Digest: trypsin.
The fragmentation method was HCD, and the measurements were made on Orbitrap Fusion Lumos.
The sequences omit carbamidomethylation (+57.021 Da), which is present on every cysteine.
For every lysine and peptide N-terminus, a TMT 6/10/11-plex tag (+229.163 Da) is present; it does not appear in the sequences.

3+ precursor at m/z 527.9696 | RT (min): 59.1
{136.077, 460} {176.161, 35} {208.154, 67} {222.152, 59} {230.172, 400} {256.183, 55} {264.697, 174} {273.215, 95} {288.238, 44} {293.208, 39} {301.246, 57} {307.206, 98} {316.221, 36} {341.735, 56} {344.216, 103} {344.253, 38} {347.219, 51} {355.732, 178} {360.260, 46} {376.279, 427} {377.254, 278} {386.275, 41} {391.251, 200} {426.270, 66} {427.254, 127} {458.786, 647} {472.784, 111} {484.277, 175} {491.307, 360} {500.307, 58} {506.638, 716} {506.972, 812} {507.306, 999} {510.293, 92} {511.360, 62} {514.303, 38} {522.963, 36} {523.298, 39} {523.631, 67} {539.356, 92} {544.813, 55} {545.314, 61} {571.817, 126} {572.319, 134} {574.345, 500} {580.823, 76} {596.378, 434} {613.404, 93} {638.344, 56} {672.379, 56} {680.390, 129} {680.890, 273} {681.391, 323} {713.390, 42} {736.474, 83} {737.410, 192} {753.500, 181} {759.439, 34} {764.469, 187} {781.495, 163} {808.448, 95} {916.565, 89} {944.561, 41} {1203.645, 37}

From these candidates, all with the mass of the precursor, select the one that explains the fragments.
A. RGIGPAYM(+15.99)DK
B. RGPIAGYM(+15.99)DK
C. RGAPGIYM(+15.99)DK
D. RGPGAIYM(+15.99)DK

A (RGIGPAYM(+15.99)DK). Matched b and y ion counts: 12 for A, 9 for B, 9 for C and 9 for D.

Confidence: firm
Peak assignments:
- y1+, 376.279
- y2+, 491.307
- y3+, 638.344
- b1+, 386.275
- b2++, 222.152
- b4+, 613.404
- b4++, 307.206
- b5++, 355.732
- b6+, 781.495
- b6++, 391.251
- b7+, 944.561
- b7++, 472.784
- y3-CH4SO+, 574.345
- y4-CH4SO+, 737.410
- y5-CH4SO+, 808.448
- b2-NH3+, 426.270
- b3-NH3+, 539.356
- b4-NH3+, 596.378
- b5-NH3++, 347.219
- b6-NH3+, 764.469
- a6+, 753.500
- a7+, 916.565
- precursor-CH4SO+++, 506.638
- immonium Y, 136.077
- whole tag, 230.172
- precursor-CH4SO+++ isotope, 506.972
- precursor-CH4SO+++ 2nd isotope, 507.306